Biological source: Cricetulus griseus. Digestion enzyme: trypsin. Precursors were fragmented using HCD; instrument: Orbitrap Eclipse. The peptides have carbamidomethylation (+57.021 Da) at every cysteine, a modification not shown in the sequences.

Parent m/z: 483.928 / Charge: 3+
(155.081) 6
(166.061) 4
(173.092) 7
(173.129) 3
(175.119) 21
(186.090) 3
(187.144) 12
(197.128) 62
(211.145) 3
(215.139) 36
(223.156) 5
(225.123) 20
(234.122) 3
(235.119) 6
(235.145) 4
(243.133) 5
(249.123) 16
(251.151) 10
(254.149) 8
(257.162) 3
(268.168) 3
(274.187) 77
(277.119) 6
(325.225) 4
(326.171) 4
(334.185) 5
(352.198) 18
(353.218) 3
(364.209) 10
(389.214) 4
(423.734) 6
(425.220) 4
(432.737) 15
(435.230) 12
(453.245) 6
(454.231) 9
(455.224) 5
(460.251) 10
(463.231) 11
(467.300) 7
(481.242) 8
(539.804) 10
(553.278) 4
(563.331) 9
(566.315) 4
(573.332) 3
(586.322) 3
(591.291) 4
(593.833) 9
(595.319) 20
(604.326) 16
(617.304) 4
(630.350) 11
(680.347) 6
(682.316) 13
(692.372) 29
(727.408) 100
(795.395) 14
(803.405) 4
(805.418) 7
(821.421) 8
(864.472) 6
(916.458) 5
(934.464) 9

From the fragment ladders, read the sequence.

From precursor m/z 483.928 and charge 3+, the neutral mass comes to 1448.762 Da.

y ladder, read from the C-terminal end, beginning with water plus a proton (19.018):
y1 175.119: +156.101 = R
y2 274.187: +99.068 = V
y3 389.214: +115.027 = D
y4 460.251: +71.037 = A
y5 573.332: +113.081 = L/I
y6 630.350: +57.018 = G
y7 727.408: +97.058 = P
y8 864.472: +137.064 = H
The whole peptide (MH+) lies 585.30 above the last y ion, matching an unread stretch

Combined: <585.30>HPGLADVR. These steps give only the mass of each gap. Leu and Ile weigh the same, so both are written L.

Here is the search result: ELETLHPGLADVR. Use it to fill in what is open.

585.30: ELETL, 585.301 by calculation
The whole peptide comes to 1448.762 Da, against 1448.762 measured.

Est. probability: 0.99
Peaks accounted for:
155.081: internal PG
175.119: y1
215.139: a2
223.156: internal LH-28
225.123: b2-18
235.119: internal HP
243.133: b2
251.151: internal LH
257.162: y2-17
274.187: y2
334.185: internal TLH-18
352.198: internal TLH
364.209: y7^2
389.214: y3
423.734: y8-18^2
432.737: y8^2
454.231: internal PGLAD
460.251: y4
481.242: internal ETLH
539.804: y10^2
573.332: y5
595.319: y11-18^2
604.326: y11^2
630.350: y6
727.408: y7
864.472: y8